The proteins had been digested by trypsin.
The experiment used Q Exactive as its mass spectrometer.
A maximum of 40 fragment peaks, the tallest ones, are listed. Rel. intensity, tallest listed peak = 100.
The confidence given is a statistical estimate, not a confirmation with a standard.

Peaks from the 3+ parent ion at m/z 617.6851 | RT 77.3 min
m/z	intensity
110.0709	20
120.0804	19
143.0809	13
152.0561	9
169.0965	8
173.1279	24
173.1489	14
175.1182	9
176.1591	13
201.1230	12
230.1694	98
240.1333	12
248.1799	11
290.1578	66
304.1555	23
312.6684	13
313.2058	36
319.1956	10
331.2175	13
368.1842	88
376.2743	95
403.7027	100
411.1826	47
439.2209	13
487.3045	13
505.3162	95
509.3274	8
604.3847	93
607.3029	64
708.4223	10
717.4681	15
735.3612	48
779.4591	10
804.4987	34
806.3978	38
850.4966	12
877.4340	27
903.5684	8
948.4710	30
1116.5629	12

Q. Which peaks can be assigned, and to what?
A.
m/z 143.0809: int AA
m/z 173.1279: int SI-28
m/z 201.1230: int SI
m/z 230.1694: whole tag
m/z 376.2743: y1
m/z 411.1826: b1
m/z 487.3045: y2-18
m/z 505.3162: y2
m/z 509.3274: b3-98
m/z 604.3847: y3
m/z 607.3029: b3
m/z 708.4223: b5-98
m/z 717.4681: y4
m/z 735.3612: b4
m/z 779.4591: b6-98
m/z 804.4987: y5
m/z 806.3978: b5
m/z 850.4966: b7-98
m/z 877.4340: b6
m/z 903.5684: y6
m/z 948.4710: b7
m/z 1116.5629: b9-18

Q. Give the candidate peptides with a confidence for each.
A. (tmt)-T(ph)PVQAAAVSIVEK(tmt) (0.99)

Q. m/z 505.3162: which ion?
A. The signal at m/z 505.3162 is annotated y2: the last 2 residues (EK), charge 1+.

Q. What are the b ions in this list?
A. b1, b3, b4, b5, b6 and b7.